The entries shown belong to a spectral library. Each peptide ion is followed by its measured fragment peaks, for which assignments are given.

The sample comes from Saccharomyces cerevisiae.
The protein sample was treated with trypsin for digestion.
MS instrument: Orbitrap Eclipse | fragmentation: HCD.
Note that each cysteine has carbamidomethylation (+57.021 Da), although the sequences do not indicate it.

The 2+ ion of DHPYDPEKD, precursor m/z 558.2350
153.505	4	?
181.628	16	?
225.097	26	a(2)
235.082	8	b(2)-H2O
236.066	14	?
240.133	40	?
246.178	10	?
253.092	100	b(2)
262.139	24	y(2)
355.195	8	internal PEK
376.148	22	internal PYD
429.731	12	?
451.305	7	?
488.234	52	y(4)
513.203	7	b(4)
547.461	6	?
549.295	7	?
575.312	15	?
602.243	15	internal PYDPE
628.234	26	b(5)
639.023	6	?
646.367	9	?
690.371	7	?
761.398	9	?
766.323	7	y(6)
854.322	13	b(7)
858.453	63	?
863.374	73	y(7)
1302.910	7	?
Estimated confidence: 99%